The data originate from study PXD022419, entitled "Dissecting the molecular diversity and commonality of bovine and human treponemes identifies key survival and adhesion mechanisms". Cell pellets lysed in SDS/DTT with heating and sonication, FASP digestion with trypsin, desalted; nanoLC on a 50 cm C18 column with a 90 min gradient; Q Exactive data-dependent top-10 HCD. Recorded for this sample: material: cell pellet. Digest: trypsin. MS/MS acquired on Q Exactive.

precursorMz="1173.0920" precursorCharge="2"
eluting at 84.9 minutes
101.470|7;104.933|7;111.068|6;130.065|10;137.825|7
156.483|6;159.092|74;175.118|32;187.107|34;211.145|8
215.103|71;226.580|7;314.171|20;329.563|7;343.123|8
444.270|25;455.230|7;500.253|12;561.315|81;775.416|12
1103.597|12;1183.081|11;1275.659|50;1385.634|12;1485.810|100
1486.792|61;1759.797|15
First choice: DVVWSDGTPITAQTVVDSWLR - 0.90
Precursor error: -0.2 ppm; Share of listed intensity explained: 72%; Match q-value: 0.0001
Peak assignments:
159.092,immonium W
175.118,y1
187.107,a2
211.145,int. PI
215.103,b2
314.171,b3
500.253,b4
561.315,y4
775.416,y6
1103.597,y9
1275.659,y11
1485.810,y13